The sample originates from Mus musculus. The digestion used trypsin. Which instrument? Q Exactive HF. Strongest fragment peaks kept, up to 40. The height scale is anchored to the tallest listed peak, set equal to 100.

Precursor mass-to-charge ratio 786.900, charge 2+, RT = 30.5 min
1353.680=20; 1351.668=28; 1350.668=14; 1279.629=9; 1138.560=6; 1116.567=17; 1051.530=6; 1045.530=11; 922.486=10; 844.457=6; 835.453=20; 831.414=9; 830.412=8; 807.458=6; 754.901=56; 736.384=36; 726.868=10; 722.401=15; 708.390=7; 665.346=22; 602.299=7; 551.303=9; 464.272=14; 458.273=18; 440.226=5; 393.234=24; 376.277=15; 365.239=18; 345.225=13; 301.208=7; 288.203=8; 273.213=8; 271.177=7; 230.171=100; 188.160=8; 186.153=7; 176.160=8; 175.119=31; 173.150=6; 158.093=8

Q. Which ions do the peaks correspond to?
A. 158.093 is y1-NH3, 175.119 is y1, 230.171 is cleaved tag, 271.177 is y2-NH3, 288.203 is y2, 365.239 is a1, 393.234 is b1, 458.273 is y4-CH4SO, 464.272 is b2, 551.303 is b3, 665.346 is b4, 708.390 is a5, 736.384 is b5, 754.901 is precursor-CH4SO²⁺, 807.458 is a6, 835.453 is b6, 844.457 is y8-CH4SO, 922.486 is b7, 1045.530 is y10-CH4SO, 1051.530 is b8, 1116.567 is y11-CH4SO, 1138.560 is b9

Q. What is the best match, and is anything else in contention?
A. [+229.1629]-YASNAVSESM[+15.9949]IR [99%]

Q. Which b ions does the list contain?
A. b1, b2, b3, b4, b5, b6, b7, b8 and b9.